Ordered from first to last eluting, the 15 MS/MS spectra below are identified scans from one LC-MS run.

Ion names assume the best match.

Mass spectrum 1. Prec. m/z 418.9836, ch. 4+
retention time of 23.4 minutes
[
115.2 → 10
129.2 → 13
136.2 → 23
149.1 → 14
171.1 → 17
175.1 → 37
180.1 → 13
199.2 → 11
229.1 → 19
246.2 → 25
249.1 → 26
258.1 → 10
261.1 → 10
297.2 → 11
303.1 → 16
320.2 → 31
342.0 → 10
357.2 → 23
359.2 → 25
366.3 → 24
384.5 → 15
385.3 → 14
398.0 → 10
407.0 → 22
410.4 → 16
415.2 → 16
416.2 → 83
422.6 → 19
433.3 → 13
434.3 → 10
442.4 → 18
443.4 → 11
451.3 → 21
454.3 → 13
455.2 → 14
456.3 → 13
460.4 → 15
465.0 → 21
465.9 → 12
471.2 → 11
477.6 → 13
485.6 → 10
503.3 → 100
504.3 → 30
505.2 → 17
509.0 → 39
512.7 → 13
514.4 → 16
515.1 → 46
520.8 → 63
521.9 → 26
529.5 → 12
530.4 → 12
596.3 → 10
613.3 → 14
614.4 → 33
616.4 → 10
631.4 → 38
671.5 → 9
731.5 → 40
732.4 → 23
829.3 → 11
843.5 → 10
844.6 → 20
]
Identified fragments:
mz,ion
175.1,y1+ +R
246.2,y2+ +A
359.2,y3+ +L
180.1,y3++
416.2,y4+ +G
503.3,y5+ +S
631.4,y6+ +Q
520.8,y14+++
433.3,b3+ +IYR
530.4,b4+ +P
471.2,b8++
229.1,y2-NH3+
613.3,y6-H2O+
415.2,y8++ or b3-H2O+
136.2,immonium Y
504.3,y5+ 13C
Peptide call: IYRPAKDPTQSGLAR
Certainty: confident

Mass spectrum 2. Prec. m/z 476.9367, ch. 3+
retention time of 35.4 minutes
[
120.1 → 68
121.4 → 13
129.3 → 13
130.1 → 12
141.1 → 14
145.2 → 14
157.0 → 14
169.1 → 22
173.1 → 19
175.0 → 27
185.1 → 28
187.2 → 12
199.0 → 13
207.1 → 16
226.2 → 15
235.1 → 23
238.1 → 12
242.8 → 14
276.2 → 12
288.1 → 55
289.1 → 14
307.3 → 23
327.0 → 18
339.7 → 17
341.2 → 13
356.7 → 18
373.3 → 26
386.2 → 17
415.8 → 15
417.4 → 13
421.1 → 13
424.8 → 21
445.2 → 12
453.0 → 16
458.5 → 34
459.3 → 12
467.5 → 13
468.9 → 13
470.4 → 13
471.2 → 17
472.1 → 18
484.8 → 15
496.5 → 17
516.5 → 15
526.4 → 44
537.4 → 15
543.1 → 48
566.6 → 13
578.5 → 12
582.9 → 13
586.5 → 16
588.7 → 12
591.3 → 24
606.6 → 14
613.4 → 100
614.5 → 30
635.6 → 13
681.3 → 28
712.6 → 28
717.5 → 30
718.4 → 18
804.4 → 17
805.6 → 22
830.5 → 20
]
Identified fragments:
mz,ion
175.0,y1+ +R
417.4,y4+ +GGK
516.5,y5+ +V
613.4,y6+ +P
712.6,y7+ +V
356.7,y7++
458.5,y9++ +GF
543.1,y11++ +PA
578.5,y12++ +A
173.1,b2+ +AT
717.5,b8+
526.4,b12-H2O++
145.2,a2+
471.2,precursor-H2O+++
120.1,immonium F
614.5,y6+ 13C
718.4,b8+ 13C
Peptide call: ATTAPAGFVPVGGKR
Certainty: confident

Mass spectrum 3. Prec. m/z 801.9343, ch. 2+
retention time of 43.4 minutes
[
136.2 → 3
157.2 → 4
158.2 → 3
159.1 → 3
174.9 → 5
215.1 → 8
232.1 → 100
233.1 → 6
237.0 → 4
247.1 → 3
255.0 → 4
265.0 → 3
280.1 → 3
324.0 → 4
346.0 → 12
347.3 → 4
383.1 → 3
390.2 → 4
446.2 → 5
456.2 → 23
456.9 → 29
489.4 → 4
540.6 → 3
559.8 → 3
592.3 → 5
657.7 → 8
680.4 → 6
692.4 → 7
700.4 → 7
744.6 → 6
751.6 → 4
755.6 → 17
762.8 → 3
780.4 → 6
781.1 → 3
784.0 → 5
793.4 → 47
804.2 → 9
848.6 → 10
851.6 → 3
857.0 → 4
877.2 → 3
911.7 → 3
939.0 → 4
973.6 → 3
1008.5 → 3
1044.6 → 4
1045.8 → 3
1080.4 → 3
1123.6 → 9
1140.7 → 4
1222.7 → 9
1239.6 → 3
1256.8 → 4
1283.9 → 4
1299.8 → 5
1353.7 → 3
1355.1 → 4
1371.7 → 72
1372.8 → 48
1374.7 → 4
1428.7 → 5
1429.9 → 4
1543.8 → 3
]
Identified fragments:
mz,ion
174.9,y1+ +R
232.1,y2+ +G
446.2,y4+ +VD
755.6,y7+ +PVL
911.7,y8+ +R
456.2,y8++
265.0,b2+ +YT
692.4,b6+
848.6,b7+ +R
1044.6,b9+ +PV
1256.8,b11+ +LV
1371.7,b12+ +D
1428.7,b13+ +G
157.2,y1-H2O+
215.1,y2-NH3+
1008.5,y9-H2O+
1123.6,y10-NH3+
1222.7,y11-NH3+
247.1,b2-H2O+
346.0,b3-H2O+
1353.7,b12-H2O+
237.0,a2+
793.4,precursor-H2O++
1045.8,b9+ 13C
1372.8,b12+ 13C
1429.9,b13+ 13C
Peptide call: YTVVNDRPVLVDGR
Certainty: confident

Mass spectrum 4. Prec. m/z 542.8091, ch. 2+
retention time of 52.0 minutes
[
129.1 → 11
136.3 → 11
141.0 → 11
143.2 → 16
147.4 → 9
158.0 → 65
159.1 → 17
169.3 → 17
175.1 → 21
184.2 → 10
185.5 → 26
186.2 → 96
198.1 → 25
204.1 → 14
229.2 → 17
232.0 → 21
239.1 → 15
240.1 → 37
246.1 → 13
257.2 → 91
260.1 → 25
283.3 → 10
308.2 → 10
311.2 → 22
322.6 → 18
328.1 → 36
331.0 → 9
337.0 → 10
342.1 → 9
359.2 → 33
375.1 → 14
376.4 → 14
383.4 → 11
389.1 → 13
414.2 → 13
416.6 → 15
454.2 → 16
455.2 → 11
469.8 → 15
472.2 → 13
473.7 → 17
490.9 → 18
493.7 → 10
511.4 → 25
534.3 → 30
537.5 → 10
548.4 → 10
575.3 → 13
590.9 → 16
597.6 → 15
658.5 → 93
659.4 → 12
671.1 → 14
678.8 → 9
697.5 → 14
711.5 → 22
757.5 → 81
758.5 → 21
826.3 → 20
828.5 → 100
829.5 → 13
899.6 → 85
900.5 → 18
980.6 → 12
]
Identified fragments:
mz,ion
175.1,y1+ +R
246.1,y2+ +A
359.2,y3+ +L
658.5,y6+ +DAI
757.5,y7+ +V
828.5,y8+ +A
899.6,y9+ +A
186.2,b2+ +NA
257.2,b3+ +A
328.1,b4+ +A
239.1,b3-H2O+
240.1,b3-NH3+
311.2,b4-NH3+
158.0,a2+
229.2,a3+ or y2-NH3+
659.4,y6+ 13C
758.5,y7+ 13C
829.5,y8+ 13C
900.5,y9+ 13C
Peptide call: NAAAVDAILAR
Certainty: confident

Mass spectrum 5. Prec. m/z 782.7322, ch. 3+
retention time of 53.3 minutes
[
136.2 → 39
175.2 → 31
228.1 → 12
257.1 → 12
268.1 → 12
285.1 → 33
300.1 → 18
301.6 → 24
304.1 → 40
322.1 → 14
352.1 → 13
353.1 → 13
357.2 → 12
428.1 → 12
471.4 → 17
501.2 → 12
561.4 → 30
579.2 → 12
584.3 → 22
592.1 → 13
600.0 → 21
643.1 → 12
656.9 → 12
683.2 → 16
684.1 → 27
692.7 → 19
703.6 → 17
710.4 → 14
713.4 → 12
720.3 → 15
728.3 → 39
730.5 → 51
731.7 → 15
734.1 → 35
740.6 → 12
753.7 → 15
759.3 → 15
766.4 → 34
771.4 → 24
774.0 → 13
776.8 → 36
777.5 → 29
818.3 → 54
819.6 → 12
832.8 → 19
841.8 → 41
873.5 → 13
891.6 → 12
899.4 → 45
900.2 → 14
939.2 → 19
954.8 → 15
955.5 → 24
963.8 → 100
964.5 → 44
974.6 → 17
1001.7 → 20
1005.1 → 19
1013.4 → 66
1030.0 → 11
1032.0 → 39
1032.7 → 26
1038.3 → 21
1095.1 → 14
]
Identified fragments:
mz,ion
175.2,y1+ +R
656.9,y12++
692.7,y13++ +A
728.3,y14++ +A
841.8,y16++ +NL
561.4,y16+++
600.0,y17+++ +D
963.8,y18++ +E
1013.4,y19++ +V
759.3,y21+++ +SY
322.1,b3+ +ASY
710.4,b14++
584.3,y5-H2O+
304.1,b3-H2O+
899.4,y17++ or b18-H2O++
776.8,precursor-H2O+++
136.2,immonium Y
Peptide call: ASYVEDNLAAATGRLPDAAERR
Certainty: fairly confident

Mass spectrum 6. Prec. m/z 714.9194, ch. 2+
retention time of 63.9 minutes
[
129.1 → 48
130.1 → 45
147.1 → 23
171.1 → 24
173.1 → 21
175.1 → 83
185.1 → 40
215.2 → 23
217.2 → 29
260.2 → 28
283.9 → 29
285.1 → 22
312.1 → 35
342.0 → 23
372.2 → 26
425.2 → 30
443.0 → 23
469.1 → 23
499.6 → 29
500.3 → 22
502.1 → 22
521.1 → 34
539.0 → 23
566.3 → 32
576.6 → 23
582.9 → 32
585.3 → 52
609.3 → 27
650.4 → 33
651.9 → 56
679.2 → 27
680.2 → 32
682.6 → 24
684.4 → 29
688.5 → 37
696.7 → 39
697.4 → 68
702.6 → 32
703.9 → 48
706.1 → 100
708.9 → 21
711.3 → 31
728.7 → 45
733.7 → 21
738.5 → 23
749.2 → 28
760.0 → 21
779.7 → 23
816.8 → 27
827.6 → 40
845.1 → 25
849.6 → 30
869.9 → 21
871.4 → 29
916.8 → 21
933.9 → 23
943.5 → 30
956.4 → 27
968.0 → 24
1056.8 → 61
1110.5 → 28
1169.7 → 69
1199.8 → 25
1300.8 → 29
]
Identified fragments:
mz,ion
147.1,y1+ +K
260.2,y2+ +L
728.7,y6+
827.6,y7+ +V
1199.8,y10+ +QDE
1300.8,y11+ +T
943.5,b8+
1056.8,b9+ +I
1169.7,b10+ +I
129.1,y1-H2O+
684.4,b6-NH3+
706.1,precursor-H2O++
Peptide call: KTQDEVIEIILK
Certainty: confident

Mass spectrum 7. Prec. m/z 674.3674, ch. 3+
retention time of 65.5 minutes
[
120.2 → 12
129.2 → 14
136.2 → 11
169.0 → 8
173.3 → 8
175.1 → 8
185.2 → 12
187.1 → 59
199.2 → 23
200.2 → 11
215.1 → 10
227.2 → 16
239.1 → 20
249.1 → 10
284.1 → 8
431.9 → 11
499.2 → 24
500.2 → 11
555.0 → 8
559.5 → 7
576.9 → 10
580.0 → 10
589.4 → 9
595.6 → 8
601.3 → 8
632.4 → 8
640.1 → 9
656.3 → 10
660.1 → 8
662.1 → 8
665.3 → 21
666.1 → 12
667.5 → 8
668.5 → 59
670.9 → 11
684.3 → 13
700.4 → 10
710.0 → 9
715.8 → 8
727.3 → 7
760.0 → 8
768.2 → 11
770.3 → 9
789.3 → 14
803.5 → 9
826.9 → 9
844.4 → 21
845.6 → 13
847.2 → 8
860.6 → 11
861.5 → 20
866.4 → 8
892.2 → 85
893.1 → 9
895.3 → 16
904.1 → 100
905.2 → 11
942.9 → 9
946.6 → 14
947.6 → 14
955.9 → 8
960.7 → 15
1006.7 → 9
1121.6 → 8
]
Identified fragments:
mz,ion
861.5,y8+
580.0,y11++ +VVV
768.2,y14++ +GYR
803.5,y15++ +A
860.6,y16++ +N
904.1,y17++ +S
215.1,b2+ +TL
632.4,y6-NH3+
844.4,y8-NH3+
284.1,b3-H2O+
826.9,b16-H2O++
187.1,a2+
960.7,y18++ or y9+
668.5,precursor-H2O+++
120.2,immonium F
136.2,immonium Y
845.6,y8-NH3+ 13C
Peptide call: TLSNAGYRVVVPDQLGFGK
Certainty: fairly confident

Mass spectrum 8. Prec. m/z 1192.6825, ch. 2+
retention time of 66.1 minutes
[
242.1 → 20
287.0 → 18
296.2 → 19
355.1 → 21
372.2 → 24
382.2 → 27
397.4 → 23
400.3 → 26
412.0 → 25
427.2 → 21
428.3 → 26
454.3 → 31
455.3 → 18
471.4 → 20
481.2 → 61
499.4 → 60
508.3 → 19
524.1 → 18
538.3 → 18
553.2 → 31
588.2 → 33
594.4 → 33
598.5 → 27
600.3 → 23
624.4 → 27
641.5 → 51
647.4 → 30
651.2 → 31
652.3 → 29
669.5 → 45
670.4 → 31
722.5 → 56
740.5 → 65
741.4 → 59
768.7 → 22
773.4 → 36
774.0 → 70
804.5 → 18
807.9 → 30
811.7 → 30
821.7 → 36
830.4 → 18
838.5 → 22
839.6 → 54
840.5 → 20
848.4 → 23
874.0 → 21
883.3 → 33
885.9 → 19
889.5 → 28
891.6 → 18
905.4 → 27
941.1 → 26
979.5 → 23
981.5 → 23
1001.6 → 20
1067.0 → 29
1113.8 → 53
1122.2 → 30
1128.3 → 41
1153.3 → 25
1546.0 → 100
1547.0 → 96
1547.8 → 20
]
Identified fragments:
mz,ion
1546.0,y16+
773.4,y16++
400.3,b5+
499.4,b6+ +V
598.5,b7+ +V
669.5,b8+ +A
740.5,b9+ +A
839.6,b10+ +V
397.4,y4-NH3+
722.5,b9-H2O+
821.7,b10-H2O+
372.2,a5+
471.4,a6+
641.5,a8+
840.5,b10+ 13C
1547.0,y16+ 13C
Peptide call: AGGTLVVAAVPPLGEGKVEGAPVAPK
Certainty: fairly confident

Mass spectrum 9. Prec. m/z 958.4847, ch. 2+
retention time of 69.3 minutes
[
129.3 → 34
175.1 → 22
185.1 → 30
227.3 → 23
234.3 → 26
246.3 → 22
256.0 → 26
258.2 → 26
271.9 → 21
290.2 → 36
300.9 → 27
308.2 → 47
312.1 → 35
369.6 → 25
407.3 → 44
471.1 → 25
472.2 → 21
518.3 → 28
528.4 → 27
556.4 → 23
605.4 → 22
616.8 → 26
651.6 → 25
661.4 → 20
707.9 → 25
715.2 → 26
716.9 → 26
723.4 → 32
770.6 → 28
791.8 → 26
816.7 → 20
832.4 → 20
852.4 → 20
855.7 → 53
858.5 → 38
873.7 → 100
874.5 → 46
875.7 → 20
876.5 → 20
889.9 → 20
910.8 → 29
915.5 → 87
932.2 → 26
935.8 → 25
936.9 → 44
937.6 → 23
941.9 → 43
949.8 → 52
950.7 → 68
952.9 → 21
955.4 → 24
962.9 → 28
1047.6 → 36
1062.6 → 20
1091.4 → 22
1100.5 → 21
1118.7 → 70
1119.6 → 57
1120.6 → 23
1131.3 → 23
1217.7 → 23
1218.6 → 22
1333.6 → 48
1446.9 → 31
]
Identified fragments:
mz,ion
175.1,y1+ +R
816.7,y7+
873.7,y8+ +G
1118.7,y11+ +GTS
1217.7,y12+ +V
723.4,y14++ +ID
308.2,b3+ +GIH
855.7,b8+
290.2,b3-H2O+
556.4,a5+
770.6,a7+
949.8,precursor-H2O++
874.5,y8+ 13C
1119.6,y11+ 13C
1218.6,y12+ 13C
Peptide call: GIHYIDVGTSGGVWGLER
Certainty: fairly confident

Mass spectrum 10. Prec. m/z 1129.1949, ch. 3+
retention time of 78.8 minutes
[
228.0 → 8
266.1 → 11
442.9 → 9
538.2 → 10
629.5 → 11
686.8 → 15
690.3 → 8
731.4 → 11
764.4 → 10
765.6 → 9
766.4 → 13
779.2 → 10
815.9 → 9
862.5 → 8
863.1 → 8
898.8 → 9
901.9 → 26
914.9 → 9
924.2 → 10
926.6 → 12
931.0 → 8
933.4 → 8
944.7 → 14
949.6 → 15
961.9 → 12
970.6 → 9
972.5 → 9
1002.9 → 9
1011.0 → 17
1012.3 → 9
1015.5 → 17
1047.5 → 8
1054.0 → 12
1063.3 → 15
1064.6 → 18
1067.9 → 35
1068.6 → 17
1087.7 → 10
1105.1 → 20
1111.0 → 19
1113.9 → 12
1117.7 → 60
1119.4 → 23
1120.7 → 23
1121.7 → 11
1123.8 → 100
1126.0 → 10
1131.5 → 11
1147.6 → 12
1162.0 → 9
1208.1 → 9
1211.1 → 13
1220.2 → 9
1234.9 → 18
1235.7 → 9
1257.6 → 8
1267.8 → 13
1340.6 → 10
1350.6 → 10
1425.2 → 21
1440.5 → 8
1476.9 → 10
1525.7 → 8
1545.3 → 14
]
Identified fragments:
mz,ion
538.2,y4+
779.2,y6+ +IQ
949.6,y8+ +GL
1064.6,y9+ +D
1234.9,y11+ +GL
765.6,y14++ +ASH
1208.1,y23++
1011.0,y29+++
972.5,b11+
1257.6,b13+ +RE
629.5,b13++
1105.1,b24++
1162.0,b25++ +L
1047.5,y9-NH3+
1067.9,y32+++ or b23-H2O++
Peptide call: SPGGGPYAGLDREPDDGSGAASHGLDGLIQSFER
Certainty: fairly confident

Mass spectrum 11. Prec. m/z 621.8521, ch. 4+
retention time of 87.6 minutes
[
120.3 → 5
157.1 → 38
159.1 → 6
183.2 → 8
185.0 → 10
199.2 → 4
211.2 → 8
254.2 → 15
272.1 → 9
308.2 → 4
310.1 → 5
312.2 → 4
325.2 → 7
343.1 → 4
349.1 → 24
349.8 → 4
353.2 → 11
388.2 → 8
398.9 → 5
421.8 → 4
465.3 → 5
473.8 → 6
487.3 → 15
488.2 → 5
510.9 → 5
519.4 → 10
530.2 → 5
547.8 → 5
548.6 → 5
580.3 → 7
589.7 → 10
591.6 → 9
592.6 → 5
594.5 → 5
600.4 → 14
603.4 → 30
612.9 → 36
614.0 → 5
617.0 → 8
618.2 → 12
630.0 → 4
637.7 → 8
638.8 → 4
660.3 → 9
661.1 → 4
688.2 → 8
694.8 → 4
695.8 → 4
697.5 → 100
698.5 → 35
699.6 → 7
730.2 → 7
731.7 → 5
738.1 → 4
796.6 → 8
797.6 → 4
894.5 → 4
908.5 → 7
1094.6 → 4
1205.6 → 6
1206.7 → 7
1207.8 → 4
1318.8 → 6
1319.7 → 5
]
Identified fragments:
mz,ion
159.1,y3++ +AAR
388.2,y4+ +A
487.3,y5+ +V
600.4,y6+ +I
697.5,y7+ +P
349.1,y7++
796.6,y8+ +V
398.9,y8++
519.4,y10++ +QI
185.0,b2+ +AI
272.1,b3+ +S
254.2,b3-H2O+
353.2,b4-H2O+
157.1,a2+ or y1-H2O+
488.2,y5+ 13C
698.5,y7+ 13C
797.6,y8+ 13C
Peptide call: AISVPTLVLHGEDDQIVPIVAAAR
Certainty: confident

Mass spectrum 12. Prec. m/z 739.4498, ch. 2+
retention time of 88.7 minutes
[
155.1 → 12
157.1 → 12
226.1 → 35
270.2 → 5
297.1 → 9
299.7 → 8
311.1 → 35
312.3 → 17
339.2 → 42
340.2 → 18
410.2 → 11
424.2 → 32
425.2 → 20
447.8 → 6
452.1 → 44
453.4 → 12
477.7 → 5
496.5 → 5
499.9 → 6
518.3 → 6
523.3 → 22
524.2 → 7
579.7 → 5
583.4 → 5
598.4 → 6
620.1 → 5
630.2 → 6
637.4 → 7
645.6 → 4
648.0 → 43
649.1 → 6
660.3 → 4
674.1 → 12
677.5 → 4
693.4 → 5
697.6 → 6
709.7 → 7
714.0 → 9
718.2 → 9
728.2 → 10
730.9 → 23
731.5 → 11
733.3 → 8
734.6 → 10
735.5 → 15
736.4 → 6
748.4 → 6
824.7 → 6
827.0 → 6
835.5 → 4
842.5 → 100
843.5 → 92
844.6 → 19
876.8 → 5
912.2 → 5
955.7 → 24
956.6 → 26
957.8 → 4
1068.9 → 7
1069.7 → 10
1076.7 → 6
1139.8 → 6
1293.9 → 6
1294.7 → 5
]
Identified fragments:
mz,ion
598.4,y6+
842.5,y8+ +PF
955.7,y9+ +L
1293.9,y13+
339.2,b4+
410.2,b5+ +A
523.3,b6+ +I
733.3,b8+ +LP
311.1,a4+
157.1,a2+ or y1-H2O+
524.2,b6+ 13C
1294.7,y13+ 13C
Peptide call: AIPGAILPFPGGIVR
Certainty: confident

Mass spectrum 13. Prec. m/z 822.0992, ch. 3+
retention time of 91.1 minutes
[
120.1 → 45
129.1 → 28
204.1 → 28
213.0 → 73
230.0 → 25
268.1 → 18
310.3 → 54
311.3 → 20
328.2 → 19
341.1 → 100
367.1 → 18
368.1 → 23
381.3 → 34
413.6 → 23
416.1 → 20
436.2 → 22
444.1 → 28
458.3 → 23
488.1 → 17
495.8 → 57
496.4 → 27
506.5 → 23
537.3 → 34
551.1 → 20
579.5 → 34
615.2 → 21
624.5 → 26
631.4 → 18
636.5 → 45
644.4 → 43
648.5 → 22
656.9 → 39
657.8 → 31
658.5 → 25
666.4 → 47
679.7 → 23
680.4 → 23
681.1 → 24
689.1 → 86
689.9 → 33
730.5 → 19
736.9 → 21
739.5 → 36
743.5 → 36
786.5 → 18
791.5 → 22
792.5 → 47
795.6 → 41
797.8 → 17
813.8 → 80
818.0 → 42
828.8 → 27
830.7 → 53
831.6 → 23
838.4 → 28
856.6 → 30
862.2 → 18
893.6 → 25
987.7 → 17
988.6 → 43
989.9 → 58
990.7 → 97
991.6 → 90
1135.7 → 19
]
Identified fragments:
mz,ion
204.1,y2+ +GK
367.1,y3+ +Y
537.3,y5+ +AV
636.5,y6+ +V
893.6,y9+ +GTV
990.7,y10+ +P
739.5,y14++
328.2,b3+ +ITL
856.6,b9+
987.7,b10+ +M
786.5,b15++
129.1,y1-H2O+
730.5,y14-H2O++
310.3,b3-H2O+
120.1,immonium F
Peptide call: ITLIATGGEMFPDQPGTVVAVYGK
Certainty: fairly confident

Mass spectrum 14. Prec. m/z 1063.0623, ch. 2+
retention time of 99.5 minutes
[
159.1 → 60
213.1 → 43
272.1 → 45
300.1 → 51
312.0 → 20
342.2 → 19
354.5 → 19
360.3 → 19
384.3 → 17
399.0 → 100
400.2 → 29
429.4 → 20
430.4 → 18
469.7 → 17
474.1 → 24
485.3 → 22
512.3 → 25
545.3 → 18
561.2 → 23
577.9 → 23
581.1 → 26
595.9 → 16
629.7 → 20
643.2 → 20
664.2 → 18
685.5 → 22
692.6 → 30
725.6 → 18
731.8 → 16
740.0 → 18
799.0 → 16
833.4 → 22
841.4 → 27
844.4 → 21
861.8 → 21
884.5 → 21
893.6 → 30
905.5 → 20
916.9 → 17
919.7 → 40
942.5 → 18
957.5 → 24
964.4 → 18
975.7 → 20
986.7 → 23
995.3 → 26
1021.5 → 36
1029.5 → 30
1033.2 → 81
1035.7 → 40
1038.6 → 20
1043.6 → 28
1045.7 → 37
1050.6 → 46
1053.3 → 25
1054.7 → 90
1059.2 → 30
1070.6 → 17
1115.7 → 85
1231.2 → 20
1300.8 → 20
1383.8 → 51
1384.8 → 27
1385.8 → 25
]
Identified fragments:
mz,ion
474.1,y4+
545.3,y5+ +A
905.5,y8+ +C(cam)TV
1115.7,y10+ +PL
1383.8,y13+ +PGN
692.6,y13++
213.1,b2+ +LV
399.0,b3+ +W
512.3,b4+ +I
342.2,y3-NH3+
159.1,immonium W
1384.8,y13+ 13C
Peptide call: LVWIETPGNPLC(cam)TVADIAR
Certainty: fairly confident

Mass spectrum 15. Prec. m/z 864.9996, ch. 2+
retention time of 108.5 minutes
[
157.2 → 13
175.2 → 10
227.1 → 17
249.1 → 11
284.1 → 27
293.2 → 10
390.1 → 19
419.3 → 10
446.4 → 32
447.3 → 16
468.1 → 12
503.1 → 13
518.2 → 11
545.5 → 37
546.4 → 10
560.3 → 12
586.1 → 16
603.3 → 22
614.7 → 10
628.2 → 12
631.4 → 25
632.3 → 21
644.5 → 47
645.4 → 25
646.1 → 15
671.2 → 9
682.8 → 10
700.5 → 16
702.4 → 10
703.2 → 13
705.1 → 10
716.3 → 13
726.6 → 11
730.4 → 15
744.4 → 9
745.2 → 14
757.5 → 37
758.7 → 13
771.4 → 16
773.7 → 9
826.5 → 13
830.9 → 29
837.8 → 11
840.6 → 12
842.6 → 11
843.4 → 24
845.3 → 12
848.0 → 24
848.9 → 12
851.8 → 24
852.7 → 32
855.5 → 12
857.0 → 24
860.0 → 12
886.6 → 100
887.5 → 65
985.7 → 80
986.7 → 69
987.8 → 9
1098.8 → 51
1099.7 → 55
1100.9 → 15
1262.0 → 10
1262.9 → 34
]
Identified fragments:
mz,ion
175.2,y1+ +R
446.4,y4+ +TAV
545.5,y5+ +V
644.5,y6+ +V
757.5,y7+ +I
886.6,y8+ +E
985.7,y9+ +V
1098.8,y10+ +L
631.4,b6+
744.4,b7+ +L
843.4,b8+ +V
157.2,a2+
603.3,a6+
546.4,y5+ 13C
645.4,y6+ 13C
887.5,y8+ 13C
Peptide call: LAGPEYLVEIVVTAVR
Certainty: confident

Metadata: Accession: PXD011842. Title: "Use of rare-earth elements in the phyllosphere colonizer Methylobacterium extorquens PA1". Sample species: Methylorubrum extorquens PA1. The proteins were cleaved with trypsin. For these measurements the instrument was Orbitrap Fusion and fragmentation was done by HCD. Fragment masses are of low resolution, good to about 0.5 m/z.